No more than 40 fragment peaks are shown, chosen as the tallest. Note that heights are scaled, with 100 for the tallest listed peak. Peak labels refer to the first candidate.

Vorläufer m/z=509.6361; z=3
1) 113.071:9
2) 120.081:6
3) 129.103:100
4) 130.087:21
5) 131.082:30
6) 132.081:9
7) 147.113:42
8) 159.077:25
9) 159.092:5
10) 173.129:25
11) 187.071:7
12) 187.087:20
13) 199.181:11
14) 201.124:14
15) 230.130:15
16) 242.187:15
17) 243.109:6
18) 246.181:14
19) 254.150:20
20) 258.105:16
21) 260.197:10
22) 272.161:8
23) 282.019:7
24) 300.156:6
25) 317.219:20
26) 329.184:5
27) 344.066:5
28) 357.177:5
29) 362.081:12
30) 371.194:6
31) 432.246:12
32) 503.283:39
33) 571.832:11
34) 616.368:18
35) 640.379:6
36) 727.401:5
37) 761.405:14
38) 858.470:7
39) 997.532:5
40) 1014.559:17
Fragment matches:
m/z 147.113: y1
m/z 246.181: y2
m/z 317.219: y3
m/z 432.246: y4
m/z 503.283: y5
m/z 616.368: y6
m/z 858.470: y8
m/z 1014.559: y10
m/z 571.832: y11 2+
m/z 159.077: b2
m/z 272.161: b3
m/z 129.103: y1-H2O
m/z 130.087: y1-NH3
m/z 727.401: y7-NH3
m/z 997.532: y10-NH3
m/z 254.150: b3-H2O
m/z 131.082: a2
m/z 173.129: internal SI-CO
m/z 187.071: internal AD
m/z 201.124: internal SI
m/z 242.187: internal LK
m/z 243.109: internal NQ
m/z 300.156: internal LAD
m/z 357.177: internal ADAV
m/z 371.194: internal LADA
Top candidate: ASILKGVNQLADAVK
Assignment confidence: almost certain
Mods: none
Chemical formula: C67H119N19O21
Calculated mass: 1525.8828 Da
Organism: Nitrospira moscoviensis
Observed mass: 1525.886 Da

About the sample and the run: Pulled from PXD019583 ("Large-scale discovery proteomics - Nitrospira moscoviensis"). Organism: Nitrospira moscoviensis. Experimental condition: strain: M-1; genome: NZ_CP011801.1; material: cells; medium: NOB mineral salts medium with nitrite; setting: membrane bioreactor, steady state; extract: membrane protein fraction (DDM solubilised). Proteins were digested with trypsin. Acquisition instrument: Q Exactive.